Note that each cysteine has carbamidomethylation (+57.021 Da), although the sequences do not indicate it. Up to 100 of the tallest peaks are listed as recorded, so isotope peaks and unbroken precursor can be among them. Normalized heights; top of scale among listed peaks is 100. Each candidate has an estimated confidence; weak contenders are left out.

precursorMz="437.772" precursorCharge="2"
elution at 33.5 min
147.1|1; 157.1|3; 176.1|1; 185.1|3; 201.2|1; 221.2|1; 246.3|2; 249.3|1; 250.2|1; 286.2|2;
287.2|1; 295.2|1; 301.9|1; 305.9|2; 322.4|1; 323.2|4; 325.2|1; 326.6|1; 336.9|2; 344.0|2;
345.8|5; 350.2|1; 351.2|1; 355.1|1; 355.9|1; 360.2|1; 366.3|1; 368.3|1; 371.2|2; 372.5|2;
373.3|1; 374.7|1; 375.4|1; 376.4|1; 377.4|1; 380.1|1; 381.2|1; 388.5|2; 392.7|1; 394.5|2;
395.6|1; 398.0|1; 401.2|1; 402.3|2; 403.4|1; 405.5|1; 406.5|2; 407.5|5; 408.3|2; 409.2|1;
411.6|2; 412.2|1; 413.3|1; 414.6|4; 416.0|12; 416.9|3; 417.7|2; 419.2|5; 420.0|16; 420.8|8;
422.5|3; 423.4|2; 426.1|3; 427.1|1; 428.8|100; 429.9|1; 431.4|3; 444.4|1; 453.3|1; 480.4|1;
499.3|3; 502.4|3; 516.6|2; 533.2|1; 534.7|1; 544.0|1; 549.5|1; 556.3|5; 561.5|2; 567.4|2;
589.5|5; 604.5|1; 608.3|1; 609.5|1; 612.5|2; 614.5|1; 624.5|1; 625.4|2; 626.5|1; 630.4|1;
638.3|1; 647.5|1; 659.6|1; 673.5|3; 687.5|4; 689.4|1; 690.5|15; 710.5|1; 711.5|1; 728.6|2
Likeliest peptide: ALTSALK[Carbamyl]K (moderate)
Observed mass: 873.529 Da
Peak annotations:
- y(3), 431.4
- y(4), 502.4
- y(5), 589.5
- y(6), 690.5
- y(6)^2, 345.8
- y(7)^2, 402.3
- b(2), 185.1
- a(2), 157.1
- p-18^2, 428.8

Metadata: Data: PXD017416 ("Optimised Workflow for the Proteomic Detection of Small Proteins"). The biological source of the sample is Bacillus subtilis subsp. subtilis str. 168. Experimental condition: strain: 168 trp+; material: cells; extract: Lys-C digest; method: LTQ Orbitrap Elite, CID. The fragments were produced by CID. Fragment tolerance: 0.5 m/z.